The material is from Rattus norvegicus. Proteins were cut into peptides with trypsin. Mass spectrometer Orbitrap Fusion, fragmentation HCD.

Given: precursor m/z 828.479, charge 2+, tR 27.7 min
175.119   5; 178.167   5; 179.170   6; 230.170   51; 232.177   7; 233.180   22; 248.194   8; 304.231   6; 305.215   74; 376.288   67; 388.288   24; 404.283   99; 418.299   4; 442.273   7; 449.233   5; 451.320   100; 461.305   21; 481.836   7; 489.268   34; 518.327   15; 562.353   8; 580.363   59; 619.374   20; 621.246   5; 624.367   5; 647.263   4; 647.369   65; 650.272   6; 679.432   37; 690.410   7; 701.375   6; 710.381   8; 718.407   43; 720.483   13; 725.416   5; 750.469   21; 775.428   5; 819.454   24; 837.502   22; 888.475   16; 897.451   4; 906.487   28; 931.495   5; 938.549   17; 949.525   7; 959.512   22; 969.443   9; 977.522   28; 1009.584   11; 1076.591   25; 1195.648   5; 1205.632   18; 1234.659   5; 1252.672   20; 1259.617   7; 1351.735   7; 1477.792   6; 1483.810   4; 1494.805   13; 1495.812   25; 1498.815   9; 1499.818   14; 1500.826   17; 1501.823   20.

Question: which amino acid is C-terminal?
It is lysine (K).

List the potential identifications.
[TMTpro]-VGGEATSAVEK[TMTpro] - firm, 99%

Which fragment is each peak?
m/z 305.22: whole tag
m/z 376.29: a1
m/z 404.28: b1
m/z 451.32: y1
m/z 461.31: b2
m/z 518.33: b3
m/z 562.35: y2-H2O
m/z 580.36: y2
m/z 619.37: a4
m/z 647.37: b4
m/z 679.43: y3
m/z 690.41: a5
m/z 718.41: b5
m/z 750.47: y4
m/z 819.45: b6
m/z 837.50: y5
m/z 888.48: b7-H2O
m/z 906.49: b7
m/z 938.55: y6
m/z 949.53: a8
m/z 959.51: b8-H2O
m/z 977.52: b8
m/z 1009.58: y7
m/z 1076.59: b9
m/z 1195.65: y9
m/z 1205.63: b10
m/z 1234.66: y10-H2O
m/z 1252.67: y10